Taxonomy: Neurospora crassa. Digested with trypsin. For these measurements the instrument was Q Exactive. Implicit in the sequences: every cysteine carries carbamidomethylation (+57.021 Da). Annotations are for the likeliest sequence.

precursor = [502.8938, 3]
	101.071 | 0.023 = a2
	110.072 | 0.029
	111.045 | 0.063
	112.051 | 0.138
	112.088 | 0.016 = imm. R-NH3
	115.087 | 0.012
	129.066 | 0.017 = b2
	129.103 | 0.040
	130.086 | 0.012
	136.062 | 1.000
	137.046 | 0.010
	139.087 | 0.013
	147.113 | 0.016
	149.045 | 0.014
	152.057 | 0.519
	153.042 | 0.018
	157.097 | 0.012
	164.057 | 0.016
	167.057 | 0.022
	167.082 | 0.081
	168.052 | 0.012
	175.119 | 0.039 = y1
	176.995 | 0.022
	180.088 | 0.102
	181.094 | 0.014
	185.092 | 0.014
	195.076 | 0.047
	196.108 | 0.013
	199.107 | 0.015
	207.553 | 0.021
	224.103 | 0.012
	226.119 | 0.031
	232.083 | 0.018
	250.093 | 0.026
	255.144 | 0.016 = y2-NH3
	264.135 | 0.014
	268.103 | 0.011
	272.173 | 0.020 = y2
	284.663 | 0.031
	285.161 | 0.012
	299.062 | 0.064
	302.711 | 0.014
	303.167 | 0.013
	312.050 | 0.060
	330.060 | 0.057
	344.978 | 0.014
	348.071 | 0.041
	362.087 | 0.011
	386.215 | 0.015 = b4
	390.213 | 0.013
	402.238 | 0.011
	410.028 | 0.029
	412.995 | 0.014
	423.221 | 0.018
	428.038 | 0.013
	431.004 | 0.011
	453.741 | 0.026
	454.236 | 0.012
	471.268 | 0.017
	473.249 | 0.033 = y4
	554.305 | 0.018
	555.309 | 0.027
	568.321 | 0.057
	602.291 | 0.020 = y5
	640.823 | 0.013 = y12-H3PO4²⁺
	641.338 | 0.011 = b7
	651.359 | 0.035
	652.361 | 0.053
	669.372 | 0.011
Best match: GATRPSAS[Phospho]PESNPR
Assignment confidence: 90%
PTMs: phosphorylation on S8
Chemical formula: C57H96N21O25P
Explained intensity: 7%
Organism: Neurospora crassa
Residues whose order the peaks leave open: G1-A2, T3-R4, P5-A7, S8-P9, S11-N12